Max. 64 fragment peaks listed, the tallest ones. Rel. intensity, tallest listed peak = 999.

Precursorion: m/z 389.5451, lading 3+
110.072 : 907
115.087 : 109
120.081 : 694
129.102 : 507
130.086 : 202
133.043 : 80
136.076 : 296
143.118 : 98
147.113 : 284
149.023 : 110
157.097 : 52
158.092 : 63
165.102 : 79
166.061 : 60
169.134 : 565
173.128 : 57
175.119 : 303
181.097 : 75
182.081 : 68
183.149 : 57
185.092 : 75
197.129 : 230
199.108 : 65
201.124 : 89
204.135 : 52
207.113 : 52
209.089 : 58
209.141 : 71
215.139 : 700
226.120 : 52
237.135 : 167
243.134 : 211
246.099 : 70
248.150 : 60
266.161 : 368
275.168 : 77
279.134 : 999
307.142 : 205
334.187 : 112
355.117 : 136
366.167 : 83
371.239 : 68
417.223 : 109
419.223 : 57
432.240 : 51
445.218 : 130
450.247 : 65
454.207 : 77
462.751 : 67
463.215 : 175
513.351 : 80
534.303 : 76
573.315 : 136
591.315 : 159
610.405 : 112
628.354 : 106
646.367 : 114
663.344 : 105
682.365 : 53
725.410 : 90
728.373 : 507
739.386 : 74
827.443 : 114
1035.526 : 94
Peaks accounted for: H immonium at 110.072, Y immonium at 136.076, internal PS-CO at 157.097, internal PV-CO at 169.134, y1 at 182.081, internal PS at 185.092, internal PV at 197.129, internal VH-CO at 209.141, a2 at 215.139, internal VH at 237.135, b2 at 243.134, internal HK at 266.161, y2 at 279.134, internal PVH at 334.187, y3 at 366.167, internal HKPS at 450.247, y8^2 at 462.751, y4 at 463.215, y5 at 591.315, internal PVHKPS at 646.367, y6 at 728.373, y7 at 827.443, y9-H2O at 1035.526
Sequence: LEPVHKPSPY (confident, 99%)
Mods: none
Elemental formula: C55H83N13O15
Calculated mass: 1165.6132 Da
Precursor error: +0.3 ppm
Bond coverage: 8 of 9
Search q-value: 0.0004
Neutral mass: 1165.613 Da
Peptide ends: one end was not made by the enzyme
Stretches of unproven order: L1-E2

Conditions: The study's record names Spodoptera frugiperda and Trichoplusia ni. Experimental condition: strain: Sf21; material: cells; extract: tryptic peptides, high pH reversed-phase prefractionated; method: MaxQuant Andromeda peak list, HCD FTMS. The protease used was trypsin. Fragments with a clear isotope pattern were recalculated as singly charged ions.